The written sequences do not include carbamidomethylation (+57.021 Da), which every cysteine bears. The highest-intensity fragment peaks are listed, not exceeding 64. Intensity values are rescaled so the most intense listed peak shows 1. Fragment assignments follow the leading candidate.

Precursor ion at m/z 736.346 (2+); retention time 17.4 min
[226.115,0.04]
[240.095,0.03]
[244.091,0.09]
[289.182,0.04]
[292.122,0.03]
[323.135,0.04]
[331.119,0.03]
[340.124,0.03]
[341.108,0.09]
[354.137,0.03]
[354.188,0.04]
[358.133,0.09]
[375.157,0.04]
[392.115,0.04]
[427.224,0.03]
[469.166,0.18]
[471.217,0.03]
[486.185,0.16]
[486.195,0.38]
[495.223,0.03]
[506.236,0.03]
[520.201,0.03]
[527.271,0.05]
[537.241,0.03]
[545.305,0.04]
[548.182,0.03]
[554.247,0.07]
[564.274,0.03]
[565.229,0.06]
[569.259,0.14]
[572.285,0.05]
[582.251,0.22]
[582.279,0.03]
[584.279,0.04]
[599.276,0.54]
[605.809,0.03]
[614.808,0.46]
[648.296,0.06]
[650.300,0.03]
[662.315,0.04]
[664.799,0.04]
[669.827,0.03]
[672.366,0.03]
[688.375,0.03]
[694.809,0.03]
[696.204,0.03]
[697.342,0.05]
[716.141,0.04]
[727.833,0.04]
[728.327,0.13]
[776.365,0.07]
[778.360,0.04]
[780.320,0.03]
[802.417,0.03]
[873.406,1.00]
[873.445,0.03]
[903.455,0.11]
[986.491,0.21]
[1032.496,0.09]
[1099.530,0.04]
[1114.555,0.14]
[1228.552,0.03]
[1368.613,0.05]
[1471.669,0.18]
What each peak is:
648.30 → y6
776.37 → y7 +Q
873.41 → y8 +P
986.49 → y9 +L
1114.56 → y10 +Q
358.13 → b3 +NNE
486.20 → b4 +Q
599.28 → b5 +L
340.12 → b3-18
341.11 → b3-17
469.17 → b4-17
582.25 → b5-17
727.83 → precursor-17^2
244.09 → internal NE
Likeliest peptide: NNEQLPQDSAEAR (high, 90%)
Modified residues: none
Formula: C58H94N20O25
Backbone bonds with an ion: 5 of 12
Species: Caulobacter vibrioides
Neutral mass: 1470.677 Da

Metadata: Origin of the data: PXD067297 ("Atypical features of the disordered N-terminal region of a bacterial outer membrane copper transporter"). The sample was sourced from Caulobacter vibrioides NA1000. The sample: strain: NA1000; medium: PYE. The proteins underwent trypsin digestion. The mass spectrometer was timsTOF Pro.